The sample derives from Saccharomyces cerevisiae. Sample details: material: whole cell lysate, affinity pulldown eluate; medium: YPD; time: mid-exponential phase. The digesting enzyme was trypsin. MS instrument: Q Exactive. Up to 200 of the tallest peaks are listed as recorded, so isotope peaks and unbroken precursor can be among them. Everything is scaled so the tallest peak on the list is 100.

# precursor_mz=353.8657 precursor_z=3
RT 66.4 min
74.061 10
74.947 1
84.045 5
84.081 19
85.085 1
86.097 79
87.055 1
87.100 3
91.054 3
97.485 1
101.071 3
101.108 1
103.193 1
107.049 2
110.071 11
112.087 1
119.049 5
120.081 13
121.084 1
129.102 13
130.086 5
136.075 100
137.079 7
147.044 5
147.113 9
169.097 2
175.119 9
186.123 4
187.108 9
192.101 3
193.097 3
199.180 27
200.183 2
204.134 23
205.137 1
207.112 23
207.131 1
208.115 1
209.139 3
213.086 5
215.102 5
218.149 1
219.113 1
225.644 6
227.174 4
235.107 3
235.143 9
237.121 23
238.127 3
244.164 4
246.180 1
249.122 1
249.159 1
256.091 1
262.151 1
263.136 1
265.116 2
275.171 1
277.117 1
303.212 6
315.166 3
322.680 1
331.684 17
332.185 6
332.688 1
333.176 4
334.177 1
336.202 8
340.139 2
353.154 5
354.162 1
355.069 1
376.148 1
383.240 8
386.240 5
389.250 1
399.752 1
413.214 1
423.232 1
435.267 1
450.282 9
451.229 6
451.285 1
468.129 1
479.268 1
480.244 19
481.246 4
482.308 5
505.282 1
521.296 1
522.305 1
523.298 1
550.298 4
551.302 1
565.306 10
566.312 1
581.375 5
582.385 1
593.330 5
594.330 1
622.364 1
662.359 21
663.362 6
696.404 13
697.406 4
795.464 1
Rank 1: TYVDVVHVK
Probability: 99%
PTMs: none
Molecular formula: C49H78N12O14
Calculated mass: 1058.5760 Da
Matched intensity: 37%
Taxon: Saccharomyces cerevisiae
Neutral mass: 1058.575 Da
Residues the ladder does not order: T1-Y2
Labelled peaks: y1^2 74.061, immonium K-NH3 84.081, immonium K-NH3 M+1 85.085, immonium K 101.108, immonium H 110.071, y1-H2O 129.102, y1-NH3 130.086, immonium Y 136.075, immonium Y M+1 137.079, y1 147.113, a2 237.121, a2 M+1 238.127, y2 246.180, b2 265.116, int(VVH) 336.202, y3 383.240, int(VVHV) 435.267, int(DVVH) 451.229, y4 482.308, y5 581.375, y6 696.404, y6 M+1 697.406, y7 795.464